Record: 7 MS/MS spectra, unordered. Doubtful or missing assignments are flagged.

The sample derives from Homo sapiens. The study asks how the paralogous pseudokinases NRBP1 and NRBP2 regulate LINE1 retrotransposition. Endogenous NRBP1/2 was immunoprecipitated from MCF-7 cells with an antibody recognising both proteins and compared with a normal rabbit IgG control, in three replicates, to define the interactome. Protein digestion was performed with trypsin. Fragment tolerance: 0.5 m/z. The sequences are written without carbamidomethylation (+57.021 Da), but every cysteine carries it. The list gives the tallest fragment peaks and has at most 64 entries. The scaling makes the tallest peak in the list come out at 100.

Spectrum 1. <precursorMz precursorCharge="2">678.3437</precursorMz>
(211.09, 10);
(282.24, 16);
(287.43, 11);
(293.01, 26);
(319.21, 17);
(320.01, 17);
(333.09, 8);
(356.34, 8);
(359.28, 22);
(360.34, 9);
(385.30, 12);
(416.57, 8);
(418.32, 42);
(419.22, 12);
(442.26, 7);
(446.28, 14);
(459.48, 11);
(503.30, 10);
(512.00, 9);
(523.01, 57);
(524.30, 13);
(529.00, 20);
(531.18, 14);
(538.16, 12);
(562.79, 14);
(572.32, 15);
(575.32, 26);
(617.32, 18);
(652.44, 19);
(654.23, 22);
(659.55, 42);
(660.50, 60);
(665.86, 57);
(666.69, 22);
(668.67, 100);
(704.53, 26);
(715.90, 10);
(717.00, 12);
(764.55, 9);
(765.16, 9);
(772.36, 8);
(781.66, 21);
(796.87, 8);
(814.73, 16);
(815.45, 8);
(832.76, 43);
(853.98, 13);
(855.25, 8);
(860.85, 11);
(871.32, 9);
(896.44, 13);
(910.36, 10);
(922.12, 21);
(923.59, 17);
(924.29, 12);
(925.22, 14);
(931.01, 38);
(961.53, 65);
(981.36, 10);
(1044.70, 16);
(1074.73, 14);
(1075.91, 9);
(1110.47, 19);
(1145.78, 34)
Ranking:
1. [Delta:H(2)C(2)]-LAALEQEEAEAR	likely, 80%
Neutral mass: 1354.673 Da
Peak assignments: b2 211.09, b3 282.24, y4 446.28, b5 524.30, y9 2+ 538.16, y5 575.32, b6 652.44, y6 704.53, b7-NH3 764.55, b7 781.66, y7-NH3 815.45, y7 832.76, y8 961.53, y9 1074.73, y9 M+1 1075.91, y10 1145.78

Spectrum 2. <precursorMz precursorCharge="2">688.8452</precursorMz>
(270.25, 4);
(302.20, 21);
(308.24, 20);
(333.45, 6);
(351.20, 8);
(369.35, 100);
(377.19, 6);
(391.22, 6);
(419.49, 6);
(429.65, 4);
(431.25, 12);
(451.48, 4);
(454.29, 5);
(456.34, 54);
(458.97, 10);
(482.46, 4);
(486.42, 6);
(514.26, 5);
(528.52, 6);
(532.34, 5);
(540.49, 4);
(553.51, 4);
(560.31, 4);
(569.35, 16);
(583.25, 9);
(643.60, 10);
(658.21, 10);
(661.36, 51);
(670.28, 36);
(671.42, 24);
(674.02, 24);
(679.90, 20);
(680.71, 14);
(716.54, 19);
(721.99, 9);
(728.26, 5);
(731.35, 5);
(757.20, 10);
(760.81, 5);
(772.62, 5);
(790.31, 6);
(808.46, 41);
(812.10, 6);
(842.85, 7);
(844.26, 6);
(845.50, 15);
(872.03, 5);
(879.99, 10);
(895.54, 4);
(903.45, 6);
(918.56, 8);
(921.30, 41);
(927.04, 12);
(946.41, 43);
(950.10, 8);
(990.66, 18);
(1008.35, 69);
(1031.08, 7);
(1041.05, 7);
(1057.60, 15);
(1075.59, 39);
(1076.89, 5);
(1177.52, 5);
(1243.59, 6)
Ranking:
1. [Delta:H(2)C(2)]-FQETEFLSPPR	very likely, 90%
Share of listed intensity explained: 49%
Neutral mass: 1375.676 Da
Order not shown by the fragments: F1-Q2, P9-R11
Peak assignments: b2 302.20, y3-H2O 351.20, y3 369.35, b3 431.25, y4 456.34, b4-H2O 514.26, b4 532.34, y5 569.35, b5 661.36, precursor-H2O 2+ 679.90, y6 716.54, b6-H2O 790.31, b6 808.46, y7 845.50, b7-H2O 903.45, y8 946.41, y9-H2O 1057.60, y9 1075.59

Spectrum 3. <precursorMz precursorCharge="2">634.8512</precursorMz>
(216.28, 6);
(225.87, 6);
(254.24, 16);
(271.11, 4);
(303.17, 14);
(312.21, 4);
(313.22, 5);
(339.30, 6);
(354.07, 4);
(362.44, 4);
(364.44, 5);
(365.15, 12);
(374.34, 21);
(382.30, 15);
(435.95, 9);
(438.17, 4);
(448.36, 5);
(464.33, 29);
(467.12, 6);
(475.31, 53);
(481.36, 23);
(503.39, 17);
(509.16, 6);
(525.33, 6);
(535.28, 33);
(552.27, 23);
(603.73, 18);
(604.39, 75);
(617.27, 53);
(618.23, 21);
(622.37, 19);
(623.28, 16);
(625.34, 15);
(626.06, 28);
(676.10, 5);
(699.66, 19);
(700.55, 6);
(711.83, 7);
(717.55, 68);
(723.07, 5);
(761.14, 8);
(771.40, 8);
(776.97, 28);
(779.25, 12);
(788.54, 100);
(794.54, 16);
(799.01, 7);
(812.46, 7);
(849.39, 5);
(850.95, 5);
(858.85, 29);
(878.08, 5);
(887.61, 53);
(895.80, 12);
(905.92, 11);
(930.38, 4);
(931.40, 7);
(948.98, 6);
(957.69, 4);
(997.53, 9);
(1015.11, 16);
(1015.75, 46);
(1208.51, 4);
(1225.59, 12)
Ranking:
1. [Delta:H(2)C(2)]-QVQVALETAQR	likely, 80%
Neutral mass: 1267.688 Da
Peak assignments: b2 254.24, y2 303.17, b3-NH3 365.15, y3 374.34, b3 382.30, b4-NH3 464.33, y4 475.31, b4 481.36, b5 552.27, y5 604.39, precursor-H2O 2+ 626.06, y6 717.55, y7-NH3 771.40, y7 788.54, b7 794.54, y8 887.61, y9-H2O 997.53, y9 1015.75

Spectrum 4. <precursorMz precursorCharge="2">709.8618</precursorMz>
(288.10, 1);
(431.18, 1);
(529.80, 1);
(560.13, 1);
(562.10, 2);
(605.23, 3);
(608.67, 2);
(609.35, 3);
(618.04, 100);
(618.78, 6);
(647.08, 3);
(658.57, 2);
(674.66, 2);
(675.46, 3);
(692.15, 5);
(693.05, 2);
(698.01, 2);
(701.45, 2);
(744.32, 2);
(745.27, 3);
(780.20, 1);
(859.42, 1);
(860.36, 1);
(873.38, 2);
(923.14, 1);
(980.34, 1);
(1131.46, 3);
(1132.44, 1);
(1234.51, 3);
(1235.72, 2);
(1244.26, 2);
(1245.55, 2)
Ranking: not identified
Neutral mass: 1417.709 Da

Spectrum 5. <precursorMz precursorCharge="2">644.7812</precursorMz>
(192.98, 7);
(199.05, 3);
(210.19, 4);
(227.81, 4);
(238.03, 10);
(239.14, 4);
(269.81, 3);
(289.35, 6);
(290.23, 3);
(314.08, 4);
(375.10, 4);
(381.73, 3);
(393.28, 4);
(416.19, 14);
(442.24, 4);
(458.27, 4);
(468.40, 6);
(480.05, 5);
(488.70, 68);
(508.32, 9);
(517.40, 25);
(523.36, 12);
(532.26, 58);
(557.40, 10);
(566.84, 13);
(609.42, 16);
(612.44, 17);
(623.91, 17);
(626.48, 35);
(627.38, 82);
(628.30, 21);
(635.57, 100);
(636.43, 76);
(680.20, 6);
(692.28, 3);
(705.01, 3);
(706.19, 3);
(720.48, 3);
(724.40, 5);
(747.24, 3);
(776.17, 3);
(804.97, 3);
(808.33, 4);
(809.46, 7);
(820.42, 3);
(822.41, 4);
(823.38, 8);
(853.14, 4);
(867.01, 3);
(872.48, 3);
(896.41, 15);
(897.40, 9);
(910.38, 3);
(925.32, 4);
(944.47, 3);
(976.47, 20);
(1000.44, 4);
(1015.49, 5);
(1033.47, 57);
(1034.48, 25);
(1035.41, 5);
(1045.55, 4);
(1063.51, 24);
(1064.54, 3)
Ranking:
1. [Acetyl]-NVHSEDFENR	likely, 70%
Neutral mass: 1287.548 Da
Peak assignments: b2-H2O 238.03, y2 289.35, b3-H2O 375.10, b3 393.28, y8-H2O 2+ 508.32, y8 2+ 517.40, y9 2+ 566.84, b5 609.42, precursor-H2O 2+ 635.57, b6 724.40, y6 809.46, y7 896.41, y7 M+1 897.40, b8 1000.44, y8-H2O 1015.49, y8 1033.47, y8 M+1 1034.48

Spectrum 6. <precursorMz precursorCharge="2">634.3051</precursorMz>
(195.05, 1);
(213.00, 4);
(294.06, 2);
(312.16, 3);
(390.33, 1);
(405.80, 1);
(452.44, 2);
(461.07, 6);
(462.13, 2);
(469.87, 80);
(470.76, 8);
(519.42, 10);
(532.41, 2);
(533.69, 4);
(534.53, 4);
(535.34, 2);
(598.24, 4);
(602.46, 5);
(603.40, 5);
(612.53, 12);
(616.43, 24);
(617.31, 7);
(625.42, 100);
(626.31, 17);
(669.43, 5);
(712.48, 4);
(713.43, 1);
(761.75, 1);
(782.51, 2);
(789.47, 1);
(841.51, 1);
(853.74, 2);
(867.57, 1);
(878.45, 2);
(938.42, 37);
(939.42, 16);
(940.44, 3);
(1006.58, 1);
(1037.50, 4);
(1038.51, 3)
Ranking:
1. [Acetyl]-TSVPENHAQSR	likely, 80%
Neutral mass: 1266.596 Da
Peak assignments: b2-H2O 213.00, b3-H2O 312.16, y8 2+ 469.87, y9 2+ 519.42, y5 598.24, precursor-H2O 2+ 625.42, y6 712.48, y6 M+1 713.43, b8 878.45, y8 938.42, y8 M+1 939.42, y9 1037.50, y9 M+1 1038.51

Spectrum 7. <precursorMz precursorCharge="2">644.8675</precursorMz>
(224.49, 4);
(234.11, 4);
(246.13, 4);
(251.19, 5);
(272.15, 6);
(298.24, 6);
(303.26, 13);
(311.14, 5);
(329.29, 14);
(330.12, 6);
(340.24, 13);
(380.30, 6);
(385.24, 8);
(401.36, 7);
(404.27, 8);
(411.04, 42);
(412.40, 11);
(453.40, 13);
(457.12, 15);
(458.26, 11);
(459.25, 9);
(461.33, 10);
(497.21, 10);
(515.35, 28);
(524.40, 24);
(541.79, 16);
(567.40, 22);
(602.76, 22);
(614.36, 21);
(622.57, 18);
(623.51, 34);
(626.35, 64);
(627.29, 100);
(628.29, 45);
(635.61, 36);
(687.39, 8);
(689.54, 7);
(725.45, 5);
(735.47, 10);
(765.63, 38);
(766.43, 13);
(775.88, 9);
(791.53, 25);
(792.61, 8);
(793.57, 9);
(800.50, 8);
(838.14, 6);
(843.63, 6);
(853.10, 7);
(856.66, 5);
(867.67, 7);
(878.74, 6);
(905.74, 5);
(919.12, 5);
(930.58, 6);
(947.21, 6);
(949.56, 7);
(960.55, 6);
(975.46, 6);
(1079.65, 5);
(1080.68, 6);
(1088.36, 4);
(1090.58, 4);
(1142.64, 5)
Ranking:
1. [Delta:H(2)C(2)]-LAEALYIADRK	very likely, 90%
Share of listed intensity explained: 25%
Neutral mass: 1287.720 Da
Order not shown by the fragments: L1-E3, A8-D9
Peak assignments: y2 303.26, b3 340.24, y3-NH3 401.36, b4 411.04, b5 524.40, precursor-H2O 2+ 635.61, b6 687.39, y6 765.63, y6 M+1 766.43, b7 800.50, a8 843.63, y7 878.74, y8 949.56, b10 1142.64